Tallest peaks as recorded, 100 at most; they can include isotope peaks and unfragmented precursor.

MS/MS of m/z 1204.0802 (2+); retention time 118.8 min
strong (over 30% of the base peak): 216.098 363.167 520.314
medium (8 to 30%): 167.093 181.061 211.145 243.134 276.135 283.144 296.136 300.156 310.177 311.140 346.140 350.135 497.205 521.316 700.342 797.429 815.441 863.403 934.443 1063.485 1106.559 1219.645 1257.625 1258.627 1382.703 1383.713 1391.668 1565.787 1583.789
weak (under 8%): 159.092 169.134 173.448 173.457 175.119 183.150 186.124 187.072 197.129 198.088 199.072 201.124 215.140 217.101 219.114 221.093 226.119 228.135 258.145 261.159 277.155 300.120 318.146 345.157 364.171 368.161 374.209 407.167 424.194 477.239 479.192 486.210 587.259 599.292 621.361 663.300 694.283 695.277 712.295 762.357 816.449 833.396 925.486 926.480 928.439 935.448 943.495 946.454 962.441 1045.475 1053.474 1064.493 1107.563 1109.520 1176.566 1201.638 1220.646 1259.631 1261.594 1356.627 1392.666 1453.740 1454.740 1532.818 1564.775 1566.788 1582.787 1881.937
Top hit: SQFYGEIEAYLYQH(+57.02)TPLYK (confidence 0.90)
PTMs: carbamidomethylation on H14; Formula: C114H159N25O33; Theoretical neutral mass: 2406.1532 Da; Error: -3.1 ppm; Share of listed intensity explained: 66%; Bond coverage: 14 of 18; Measured neutral mass: 2406.146 Da
Annotation: int(PL-CO) 183.150, int(GE) 187.072, b(2)-H2O 198.088, b(2)-NH3 199.072, int(PL) 211.145, int(EI-CO) 215.140, b(2) 216.098, b(2) iso1 217.101, int(YG) 221.093, int(EI) 243.134, int(QF) 276.135, int(YL) 277.155, int(FY-CO) 283.144, int(H(+57.02)T) 296.136, int(GEI) 300.156, y(2) 310.177, int(FY) 311.140, b(3)-H2O 345.157, b(3)-NH3 346.140, int(YGE) 350.135, b(3) 363.167, b(3) iso1 364.171, int(FYG) 368.161, int(PLY) 374.209, int(QH(+57.02)T) 424.194, int(YQH(+57.02)) 486.210, int(FYGE) 497.205, y(4) 520.314, y(4) iso1 521.316, int(YQH(+57.02)T) 587.259, int(LYQH(+57.02)) 599.292, y(5) 621.361, b(6)-H2O 694.283, b(6)-NH3 695.277, b(6) 712.295, y(6)-H2O 797.429, y(6) 815.441, y(6) iso1 816.449, y(7)-H2O 925.486, y(7)-NH3 926.480, y(7) 943.495, y(8) 1106.559, y(8) iso1 1107.563, y(9)-H2O 1201.638, y(9) 1219.645, y(9) iso1 1220.646, y(10) 1382.703, y(10) iso1 1383.713, y(11) 1453.740, y(11) iso1 1454.740, y(12)-H2O 1564.775, y(12)-H2O iso1 1565.787, y(12)-H2O iso2 1566.788, y(12) 1582.787, y(12) iso1 1583.789, y(15) 1881.937

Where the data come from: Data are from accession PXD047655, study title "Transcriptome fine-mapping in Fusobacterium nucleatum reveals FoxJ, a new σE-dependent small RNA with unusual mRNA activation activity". The material is from Fusobacterium nucleatum subsp. nucleatum ATCC 23726. Conditions of this sample: strain: ATCC 23726; material: cells; genome: NZ_CP028109.1. enzyme=trypsin. Data were collected with HCD fragmentation on Orbitrap Fusion.